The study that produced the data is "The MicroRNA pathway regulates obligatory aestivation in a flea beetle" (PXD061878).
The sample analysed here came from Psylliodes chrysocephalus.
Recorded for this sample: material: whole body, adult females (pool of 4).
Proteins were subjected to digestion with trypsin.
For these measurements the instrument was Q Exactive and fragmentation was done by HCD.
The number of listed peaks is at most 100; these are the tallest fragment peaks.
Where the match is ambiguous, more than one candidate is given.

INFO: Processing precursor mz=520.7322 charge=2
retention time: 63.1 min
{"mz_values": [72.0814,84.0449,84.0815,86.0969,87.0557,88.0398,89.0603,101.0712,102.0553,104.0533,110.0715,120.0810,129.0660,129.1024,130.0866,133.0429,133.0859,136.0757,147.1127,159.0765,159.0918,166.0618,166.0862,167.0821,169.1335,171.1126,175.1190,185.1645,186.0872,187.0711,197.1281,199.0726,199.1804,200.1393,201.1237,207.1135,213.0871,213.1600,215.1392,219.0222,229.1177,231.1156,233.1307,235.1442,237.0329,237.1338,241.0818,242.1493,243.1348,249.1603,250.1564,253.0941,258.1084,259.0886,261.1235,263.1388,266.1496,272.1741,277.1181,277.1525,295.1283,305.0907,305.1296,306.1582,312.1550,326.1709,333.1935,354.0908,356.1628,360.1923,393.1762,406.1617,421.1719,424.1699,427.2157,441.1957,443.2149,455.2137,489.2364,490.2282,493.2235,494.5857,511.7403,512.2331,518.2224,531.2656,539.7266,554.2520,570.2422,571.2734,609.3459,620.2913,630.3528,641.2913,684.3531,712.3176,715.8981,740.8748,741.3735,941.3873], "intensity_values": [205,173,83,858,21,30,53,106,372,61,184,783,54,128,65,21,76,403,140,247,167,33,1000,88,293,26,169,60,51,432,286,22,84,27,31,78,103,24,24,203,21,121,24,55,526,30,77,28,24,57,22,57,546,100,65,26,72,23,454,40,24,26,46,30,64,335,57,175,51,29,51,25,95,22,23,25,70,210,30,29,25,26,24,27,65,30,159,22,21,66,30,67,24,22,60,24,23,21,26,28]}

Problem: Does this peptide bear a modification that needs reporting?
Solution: No modifications to list.

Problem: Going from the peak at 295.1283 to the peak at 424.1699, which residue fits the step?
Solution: Taking the difference yields 129.0416, in agreement with glutamate (E), residue mass 129.0426.

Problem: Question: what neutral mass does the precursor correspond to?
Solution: 1039.450 Da, obtained as 2 × (m/z − 1.00728).

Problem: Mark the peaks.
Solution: 166.0862 -> y1+; 295.1283 -> y2+; 424.1699 -> y3+; 620.2913 -> y5+; 187.0711 -> b2+; 258.1084 -> b3+; 421.1719 -> b4+; 518.2224 -> b5+; 277.1181 -> y2-H2O+; 406.1617 -> y3-H2O+; 88.0398 -> a1+; 159.0765 -> a2+; 393.1762 -> a4+; 490.2282 -> a5+; 326.1709 -> int PVE; 360.1923 -> int YPV; 455.2137 -> int PVEE; 489.2364 -> int YPVE; 72.0814 -> imm. V; 84.0449 -> imm. E-H2O; 102.0553 -> imm. E; 120.0810 -> imm. F; 136.0757 -> imm. Y

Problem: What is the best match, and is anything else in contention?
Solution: DAAYPVEEF
Assignment confidence: 99%
Could also be: -

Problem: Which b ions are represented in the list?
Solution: b2, b3, b4 and b5.

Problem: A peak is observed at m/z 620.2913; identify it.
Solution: The identity of the m/z 620.2913 peak is y5+: the last 5 residues (PVEEF), charge 1+.

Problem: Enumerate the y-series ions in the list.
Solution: y1, y2, y3 and y5.